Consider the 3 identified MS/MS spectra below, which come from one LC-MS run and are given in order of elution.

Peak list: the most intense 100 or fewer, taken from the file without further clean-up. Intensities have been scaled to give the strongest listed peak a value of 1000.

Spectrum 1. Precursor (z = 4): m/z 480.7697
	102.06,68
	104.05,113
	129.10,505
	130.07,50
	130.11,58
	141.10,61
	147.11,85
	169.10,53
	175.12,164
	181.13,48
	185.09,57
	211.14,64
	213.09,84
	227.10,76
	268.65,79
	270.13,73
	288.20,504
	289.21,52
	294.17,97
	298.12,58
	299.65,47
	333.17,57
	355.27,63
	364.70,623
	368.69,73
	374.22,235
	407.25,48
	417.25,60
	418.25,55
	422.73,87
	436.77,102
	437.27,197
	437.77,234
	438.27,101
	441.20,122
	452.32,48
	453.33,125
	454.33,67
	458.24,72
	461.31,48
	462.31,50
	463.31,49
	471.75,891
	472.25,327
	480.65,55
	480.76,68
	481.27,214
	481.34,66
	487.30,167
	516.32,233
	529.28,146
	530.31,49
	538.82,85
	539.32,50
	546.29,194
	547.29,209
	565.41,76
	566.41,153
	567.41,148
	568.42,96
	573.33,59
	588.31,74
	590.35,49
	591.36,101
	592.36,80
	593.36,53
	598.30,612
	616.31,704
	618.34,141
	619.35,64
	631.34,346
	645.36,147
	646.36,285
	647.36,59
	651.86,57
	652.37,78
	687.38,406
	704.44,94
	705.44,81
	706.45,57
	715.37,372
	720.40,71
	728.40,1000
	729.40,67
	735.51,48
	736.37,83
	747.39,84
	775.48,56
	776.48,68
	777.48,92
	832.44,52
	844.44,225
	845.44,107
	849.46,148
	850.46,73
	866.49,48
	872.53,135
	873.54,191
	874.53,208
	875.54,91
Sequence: RHLEEALKVPEMIQAR
How sure: 99%
Share of listed intensity explained: 17%
Peak identities:
102.06 → immonium E
104.05 → immonium M
175.12 → y(1)
268.65 → b(4)^2
294.17 → b(2)
333.17 → b(5)^2
368.69 → b(6)^2
374.22 → y(3)
407.25 → b(3)
422.73 → y(7)^2
487.30 → y(4)
530.31 → b(9)-NH3^2
538.82 → b(9)^2
539.32 → b(9)^2 M+1
618.34 → y(5)
619.35 → y(5) M+1
651.86 → b(11)^2
652.37 → b(11)^2 M+1
736.37 → b(6)
747.39 → y(6)
832.44 → b(7)-NH3
844.44 → y(7)
845.44 → y(7) M+1
849.46 → b(7)
850.46 → b(7) M+1
Likely also present: KILPIPAIEVSKK (3+), giving y(1) 147.11, b(3) 355.27, b(4) 452.32, y(4) 461.31, b(5) 565.41, y(5) 590.35

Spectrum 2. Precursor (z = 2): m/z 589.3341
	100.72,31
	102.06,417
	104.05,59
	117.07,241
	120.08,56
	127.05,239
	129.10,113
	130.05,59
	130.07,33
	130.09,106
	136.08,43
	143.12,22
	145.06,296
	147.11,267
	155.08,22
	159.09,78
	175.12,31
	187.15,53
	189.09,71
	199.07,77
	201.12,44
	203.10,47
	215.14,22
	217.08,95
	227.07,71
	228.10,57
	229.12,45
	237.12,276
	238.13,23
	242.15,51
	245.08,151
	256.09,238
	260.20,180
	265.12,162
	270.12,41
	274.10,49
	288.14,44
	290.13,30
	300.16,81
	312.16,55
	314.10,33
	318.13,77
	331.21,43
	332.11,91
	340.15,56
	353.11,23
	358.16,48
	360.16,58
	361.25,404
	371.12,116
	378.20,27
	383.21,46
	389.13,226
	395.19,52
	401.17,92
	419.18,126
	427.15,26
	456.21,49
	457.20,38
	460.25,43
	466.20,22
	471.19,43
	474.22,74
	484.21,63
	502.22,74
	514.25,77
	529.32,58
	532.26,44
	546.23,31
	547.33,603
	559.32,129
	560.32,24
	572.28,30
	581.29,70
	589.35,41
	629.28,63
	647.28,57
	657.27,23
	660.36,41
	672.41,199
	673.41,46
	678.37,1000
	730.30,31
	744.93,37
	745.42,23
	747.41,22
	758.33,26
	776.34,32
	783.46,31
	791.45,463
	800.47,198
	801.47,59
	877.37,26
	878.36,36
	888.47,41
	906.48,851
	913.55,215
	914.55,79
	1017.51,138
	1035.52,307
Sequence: TYLQIVEGVR
How sure: 90%
Share of listed intensity explained: 18%
Peak identities:
102.06 → immonium E
136.08 → immonium Y
175.12 → y(1)
237.12 → a(2)
238.13 → a(2) M+1
265.12 → b(2)
331.21 → y(3)
378.20 → b(3)
460.25 → y(4)
559.32 → y(5)
560.32 → y(5) M+1
672.41 → y(6)
673.41 → y(6) M+1
800.47 → y(7)
801.47 → y(7) M+1
913.55 → y(8)
914.55 → y(8) M+1
Likely also present: GSEDIMWTIK (2+), giving b(2) 145.06, y(1) 147.11, y(2) 260.20, b(3) 274.10, y(3) 361.25, b(4) 389.13, b(5) 502.22, y(4) 547.33, y(5) 678.37, y(6) 791.45, y(7) 906.48, y(8) 1035.52

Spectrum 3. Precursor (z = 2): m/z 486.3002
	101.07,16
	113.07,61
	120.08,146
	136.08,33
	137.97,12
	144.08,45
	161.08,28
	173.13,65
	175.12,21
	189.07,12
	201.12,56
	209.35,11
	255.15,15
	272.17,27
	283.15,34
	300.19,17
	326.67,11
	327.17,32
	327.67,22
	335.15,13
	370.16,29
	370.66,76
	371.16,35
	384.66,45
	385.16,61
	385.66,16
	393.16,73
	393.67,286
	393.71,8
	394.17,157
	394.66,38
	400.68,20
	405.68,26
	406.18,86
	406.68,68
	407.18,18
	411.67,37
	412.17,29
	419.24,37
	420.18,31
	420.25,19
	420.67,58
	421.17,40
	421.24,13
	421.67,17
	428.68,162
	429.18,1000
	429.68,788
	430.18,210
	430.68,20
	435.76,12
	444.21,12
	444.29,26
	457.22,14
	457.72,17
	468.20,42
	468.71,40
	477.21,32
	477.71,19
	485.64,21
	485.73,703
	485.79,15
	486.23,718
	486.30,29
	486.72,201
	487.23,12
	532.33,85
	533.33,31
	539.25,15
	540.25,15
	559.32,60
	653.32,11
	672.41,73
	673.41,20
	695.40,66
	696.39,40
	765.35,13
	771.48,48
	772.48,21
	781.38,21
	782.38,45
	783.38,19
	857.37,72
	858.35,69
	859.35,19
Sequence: SLVLDVLGR
How sure: 90%
Share of listed intensity explained: 6%
Peak identities:
173.13 → a(2)
175.12 → y(1)
201.12 → b(2)
300.19 → b(3)
444.29 → y(4)
486.30 → precursor^2
559.32 → y(5)
672.41 → y(6)
673.41 → y(6) M+1
771.48 → y(7)
772.48 → y(7) M+1

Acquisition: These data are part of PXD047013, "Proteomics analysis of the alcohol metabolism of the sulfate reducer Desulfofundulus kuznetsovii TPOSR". This sample is of Desulfofundulus sp. TPOSR origin. The study asks which enzymes a newly isolated thermophilic sulfate reducer uses to oxidise methanol, since its methyl transferase operon is incomplete. Cells were grown with sulfate and methanol, ethanol or lactate as electron donor, in medium with or without cobalt and vitamin B12, and whole-cell proteomes were compared by label-free quantification. The sample: strain: TPOSR (DSM 110707); genome: GCF_011393055.1; material: cells; treatment: lactate (20 mM) as electron donor; time: mid-exponential phase. Enzymatic digestion was performed using trypsin. Instrument: Orbitrap Exploris 480, HCD.